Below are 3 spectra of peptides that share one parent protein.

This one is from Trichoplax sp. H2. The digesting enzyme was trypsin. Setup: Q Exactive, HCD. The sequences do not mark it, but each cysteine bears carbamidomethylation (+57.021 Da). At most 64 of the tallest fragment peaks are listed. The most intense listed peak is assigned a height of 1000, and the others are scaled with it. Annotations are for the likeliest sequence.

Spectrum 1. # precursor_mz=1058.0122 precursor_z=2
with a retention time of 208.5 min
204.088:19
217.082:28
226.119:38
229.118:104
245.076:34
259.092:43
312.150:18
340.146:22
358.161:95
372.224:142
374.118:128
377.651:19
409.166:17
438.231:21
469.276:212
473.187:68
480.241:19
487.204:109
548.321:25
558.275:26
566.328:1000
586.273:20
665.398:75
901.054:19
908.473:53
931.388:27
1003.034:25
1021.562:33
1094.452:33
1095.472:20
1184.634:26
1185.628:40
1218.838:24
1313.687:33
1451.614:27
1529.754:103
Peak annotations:
y3 +PQK: 372.22
y4 +P: 469.28
y5 +P: 566.33
y6 +V: 665.40
y8 +NE: 908.47
y9 +L: 1021.56
y10 +Y: 1184.63
y11 +E: 1313.69
y13 +SE: 1529.75
b2 +ID: 229.12
b3 +E: 358.16
b4 +E: 487.20
b5 +V: 586.27
b8 +SEE: 931.39
b9 +Y: 1094.45
b3-H2O: 340.15
a5: 558.28
int(SE): 217.08
int(PQ): 226.12
int(DE): 245.08
int(EE): 259.09
int(DEE): 374.12
int(DEEV): 473.19
Proposed peptide: IDEEVSEEYLNEVPPPQK
Conf.: 0.99
Other possibilities: none close

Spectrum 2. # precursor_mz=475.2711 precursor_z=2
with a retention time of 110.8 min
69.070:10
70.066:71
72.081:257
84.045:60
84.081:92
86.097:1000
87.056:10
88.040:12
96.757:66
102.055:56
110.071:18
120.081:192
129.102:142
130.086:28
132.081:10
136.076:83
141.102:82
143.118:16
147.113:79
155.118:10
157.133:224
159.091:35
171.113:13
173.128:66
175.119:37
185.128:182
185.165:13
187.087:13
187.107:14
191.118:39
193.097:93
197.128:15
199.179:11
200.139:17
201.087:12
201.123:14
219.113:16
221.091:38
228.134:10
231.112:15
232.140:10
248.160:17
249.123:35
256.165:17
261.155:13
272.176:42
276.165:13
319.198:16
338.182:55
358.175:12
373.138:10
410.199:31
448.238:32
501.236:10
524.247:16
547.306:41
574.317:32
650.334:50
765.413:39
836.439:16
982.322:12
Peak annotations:
y1 +K: 147.11
y2 +T: 248.16
y3 +A: 319.20
y4 +E: 448.24
y5 +V: 547.31
y7 +AF: 765.41
b2 +LA: 185.13
b3 +A: 256.17
y1-H2O: 129.10
y1-NH3: 130.09
a2: 157.13
int(AF-CO): 191.12
int(EA): 201.09
int(AF): 219.11
imm. V: 72.08
imm. E-H2O: 84.05
imm. K-NH3: 84.08
imm. L/I: 86.10
imm. E: 102.06
imm. F: 120.08
Proposed peptide: LAAFVEATK
Conf.: 0.99
Other possibilities: none close

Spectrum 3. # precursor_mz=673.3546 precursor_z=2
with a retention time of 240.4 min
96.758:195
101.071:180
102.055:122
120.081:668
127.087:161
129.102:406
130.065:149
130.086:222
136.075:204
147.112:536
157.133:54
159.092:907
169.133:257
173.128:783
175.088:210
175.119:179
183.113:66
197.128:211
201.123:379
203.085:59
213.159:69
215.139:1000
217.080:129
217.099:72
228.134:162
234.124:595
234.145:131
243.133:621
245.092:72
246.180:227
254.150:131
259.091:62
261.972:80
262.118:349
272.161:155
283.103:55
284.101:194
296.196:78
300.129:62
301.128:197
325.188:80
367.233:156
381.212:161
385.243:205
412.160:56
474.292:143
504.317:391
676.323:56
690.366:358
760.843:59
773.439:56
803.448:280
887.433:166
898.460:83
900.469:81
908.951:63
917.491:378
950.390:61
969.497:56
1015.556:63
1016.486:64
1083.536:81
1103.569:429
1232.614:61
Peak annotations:
y1 +K: 147.11
y2 +V: 246.18
y4 +DI: 474.29
y6 +SE: 690.37
y7 +L: 803.45
y8 +N: 917.49
y9 +W: 1103.57
y10 +E: 1232.61
b2 +IE: 243.13
y1-H2O: 129.10
y1-NH3: 130.09
y8-NH3: 900.47
a2: 215.14
imm. E: 102.06
imm. W: 159.09
Proposed peptide: IEWNLSEDIVK
Conf.: 0.99
Other possibilities: none close

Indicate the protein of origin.
Choline/carnitine acyltransferase domain-containing protein (TRIADDRAFT_31807, B3S9R5, Trichoplax adhaerens).

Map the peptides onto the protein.
IDEEVSEEYLNEVPPPQK (352-369), IEWNLSEDIVK (370-380), LAAFVEATK (482-490).

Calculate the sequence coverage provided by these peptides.
Residue count: 38 covered of 615 total (6%).